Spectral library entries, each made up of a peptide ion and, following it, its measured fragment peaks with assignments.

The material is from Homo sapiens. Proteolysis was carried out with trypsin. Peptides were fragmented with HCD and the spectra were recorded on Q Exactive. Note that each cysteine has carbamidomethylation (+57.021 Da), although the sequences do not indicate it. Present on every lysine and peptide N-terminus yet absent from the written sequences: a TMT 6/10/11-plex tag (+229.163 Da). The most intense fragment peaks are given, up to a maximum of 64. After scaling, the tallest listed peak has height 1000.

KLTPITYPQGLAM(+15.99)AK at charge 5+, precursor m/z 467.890
136.0758 : 624 "imm. Y" | 186.0873 : 30 "QG internal" | 198.1239 : 52 "PQ-CO internal" | 226.1187 : 112 "PQ internal" | 230.1703 : 217 "intact tag" | 237.1230 : 39 | 248.1809 : 131 | 265.6792 : 45 | 280.2203 : 33 | 283.1401 : 105 "PQG internal"
294.1811 : 39 | 294.2181 : 82 "b1++" | 301.1969 : 106 | 327.1970 : 78 | 332.8727 : 226 | 336.7623 : 114 | 350.7596 : 174 "b2++" | 368.2292 : 56 | 371.5869 : 30 | 376.2759 : 193 "y1"
379.2690 : 124 | 379.2895 : 33 | 386.2494 : 150 | 387.2862 : 181 | 392.2783 : 208 "b3-H2O++" | 396.2246 : 32 "PQGL internal" | 400.7814 : 58 | 401.2835 : 1000 "b3++" | 408.2248 : 35 | 408.2734 : 64
418.8102 : 57 | 420.7785 : 29 | 425.2421 : 51 | 427.7963 : 53 | 435.8118 : 76 | 440.8040 : 47 "b4-H2O++" | 441.2733 : 93 | 441.7655 : 180 | 447.3131 : 328 "y2" | 449.8103 : 32 "b4++"
450.2802 : 105 | 457.2979 : 97 | 462.8050 : 74 | 476.8014 : 38 | 479.2610 : 49 | 481.2882 : 46 | 484.8091 : 73 | 492.3546 : 243 | 498.8058 : 200 | 506.3521 : 427 "b5++"
513.3235 : 54 | 530.3506 : 81 "y3-CH4SO" | 534.8654 : 79 | 542.8782 : 59 | 547.8705 : 487 "b6-H2O++" | 556.8758 : 288 "b6++" | 558.3467 : 29 | 587.4282 : 47 "b1" | 601.3870 : 186 "y4-CH4SO" | 641.3644 : 28
714.4705 : 52 "y5-CH4SO" | 771.4929 : 166 "y6-CH4SO" | 801.5604 : 70 "b3" | 882.5168 : 32
Certainty: 0.90